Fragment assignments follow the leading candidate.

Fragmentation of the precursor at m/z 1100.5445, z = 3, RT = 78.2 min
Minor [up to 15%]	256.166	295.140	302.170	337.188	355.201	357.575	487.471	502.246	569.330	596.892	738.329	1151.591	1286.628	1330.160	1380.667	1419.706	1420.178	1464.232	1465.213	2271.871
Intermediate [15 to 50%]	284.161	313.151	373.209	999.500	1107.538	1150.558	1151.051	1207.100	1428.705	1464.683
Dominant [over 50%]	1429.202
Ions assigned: 569.330 y5; 999.500 y17 2+; 1150.558 y20 2+ +SSQ; 1207.100 y21 2+ +L; 1428.705 y26 2+; 1464.232 y27 2+ +A; 302.170 b3 +STI; 373.209 b4 +A; 1419.706 y26-H2O 2+; 1420.178 y26-NH3 2+; 284.161 b3-H2O; 355.201 b4-H2O; 256.166 int IAA; 295.140 int SQP-H2O; 313.151 int SQP; 1151.051 y20 2+ M+1; 1429.202 y26 2+ M+1
Likeliest peptide: STIAAPTSSALSSQPIFTTAIDDR[Label:13C(6)15N(4)]C[Carbamidomethyl]ELSSPR[Label:13C(6)15N(4)], probability 60%; none of these, probability 40%

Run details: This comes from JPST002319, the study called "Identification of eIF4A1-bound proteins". Organism(s): Homo sapiens. Sample details: strain: HEK293; material: cells; extract: streptavidin pulldown; silac mix: light naive cells vs heavy SBP-tagged eIF4A1-expressing cells. Protein cleavage by trypsin. The instrument in this experiment was Q Exactive.